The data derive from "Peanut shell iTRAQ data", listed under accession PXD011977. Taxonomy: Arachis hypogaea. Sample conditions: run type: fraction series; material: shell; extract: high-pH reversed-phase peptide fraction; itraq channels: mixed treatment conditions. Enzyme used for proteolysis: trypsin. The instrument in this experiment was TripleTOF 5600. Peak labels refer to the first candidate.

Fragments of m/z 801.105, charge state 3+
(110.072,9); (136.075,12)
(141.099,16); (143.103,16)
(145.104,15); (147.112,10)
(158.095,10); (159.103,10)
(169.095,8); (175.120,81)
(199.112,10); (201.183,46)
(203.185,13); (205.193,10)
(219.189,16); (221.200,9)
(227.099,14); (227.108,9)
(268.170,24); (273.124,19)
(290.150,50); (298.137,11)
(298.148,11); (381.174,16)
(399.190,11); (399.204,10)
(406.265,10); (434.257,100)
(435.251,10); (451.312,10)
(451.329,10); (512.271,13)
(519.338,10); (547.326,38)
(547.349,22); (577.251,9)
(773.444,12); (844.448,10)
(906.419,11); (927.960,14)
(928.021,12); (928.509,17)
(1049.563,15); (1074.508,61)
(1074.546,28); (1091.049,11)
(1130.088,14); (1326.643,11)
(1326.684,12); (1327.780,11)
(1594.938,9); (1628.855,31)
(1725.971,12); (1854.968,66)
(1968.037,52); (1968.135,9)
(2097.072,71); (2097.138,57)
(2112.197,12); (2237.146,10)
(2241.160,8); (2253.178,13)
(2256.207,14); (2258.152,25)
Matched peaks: {"175.120": "y1 +R", "290.150": "y2 +D", "577.251": "y5 +GTE", "906.419": "y8 +VMV", "1074.508": "y10 +PA", "1628.855": "y15", "1854.968": "y17 +PE", "1968.037": "y18 +L", "434.257": "b1 +(itraq8)-E", "547.349": "b2 +L", "773.444": "b4 +PE", "1327.780": "b9", "1594.938": "b12 +PAV", "1725.971": "b13 +M", "2112.197": "b17", "158.095": "y1-NH3", "273.124": "y2-NH3", "1326.684": "y12-NH3", "406.265": "a1", "519.338": "a2", "169.095": "internal PA", "298.137": "internal PEA", "399.204": "internal PAVM", "512.271": "internal PEATI"}
Shortlist:
1. (itraq8)-ELPEATILRPAVMVGTEDR | confident
Modifications: an iTRAQ 8-plex tag on the N-terminus
Matched intensity: 49%
Bond coverage: 10 of 18
Organism: Arachis hypogaea
Precursor neutral mass: 2400.293 Da
Order not shown by the fragments: P3-E4, A5-R9, P10-A11, G15-E17